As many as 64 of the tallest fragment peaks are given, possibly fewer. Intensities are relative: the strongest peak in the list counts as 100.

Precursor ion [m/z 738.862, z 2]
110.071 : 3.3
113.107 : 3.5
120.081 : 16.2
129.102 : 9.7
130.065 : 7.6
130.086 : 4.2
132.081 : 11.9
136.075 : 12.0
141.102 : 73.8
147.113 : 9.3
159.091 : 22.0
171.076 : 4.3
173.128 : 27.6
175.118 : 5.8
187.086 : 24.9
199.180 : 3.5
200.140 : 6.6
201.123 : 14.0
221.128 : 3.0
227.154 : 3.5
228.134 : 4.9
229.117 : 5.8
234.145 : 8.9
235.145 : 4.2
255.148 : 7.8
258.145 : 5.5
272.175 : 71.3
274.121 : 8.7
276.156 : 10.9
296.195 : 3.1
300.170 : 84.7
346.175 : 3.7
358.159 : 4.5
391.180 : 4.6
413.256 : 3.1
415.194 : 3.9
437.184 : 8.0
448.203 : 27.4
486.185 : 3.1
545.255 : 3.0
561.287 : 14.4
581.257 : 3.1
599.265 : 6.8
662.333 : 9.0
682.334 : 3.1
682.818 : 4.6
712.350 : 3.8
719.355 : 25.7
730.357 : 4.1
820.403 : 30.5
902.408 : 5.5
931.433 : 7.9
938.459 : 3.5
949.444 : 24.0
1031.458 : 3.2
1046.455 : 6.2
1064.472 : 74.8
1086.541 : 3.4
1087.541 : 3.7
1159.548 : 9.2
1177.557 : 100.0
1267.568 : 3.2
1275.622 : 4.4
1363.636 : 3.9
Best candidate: LWLN[+0.9840]ETGTIGDEK, probability 0.99
Formula: C65H101N15O24 | Monoisotopic mass: 1475.7144 Da | Matched intensity: 66% | Protein: Platelet glycoprotein 4 (CD36, P16671) | Position in protein: 414-426 | Order not fixed by the main ion series: none
Marked peaks:
129.102 → y1-H2O
130.086 → y1-NH3
147.113 → y1
159.091 → imm W
201.123 → int(LN[+0.9840]-CO)
229.117 → int(LN[+0.9840])
258.145 → y2-H2O
272.175 → a2
276.156 → y2
300.170 → b2
358.159 → int(LN[+0.9840]E)
391.180 → y3
413.256 → b3
415.194 → int(WLN[+0.9840])
448.203 → y4
561.287 → y5
662.333 → y6
719.355 → y7
730.357 → prec-NH3++
820.403 → y8
931.433 → y9-H2O
949.444 → y9
1046.455 → y10-H2O
1064.472 → y10
1086.541 → b10
1087.541 → b10 isotope
1159.548 → y11-H2O
1177.557 → y11
1363.636 → y12

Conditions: The material is from Homo sapiens. Sample details: material: lung tissue; clinical group: lung adenocarcinoma tumor; method: nanoLC-MS/MS, Q Exactive Plus, data-dependent, label-free. Note that fragmentation was by HCD.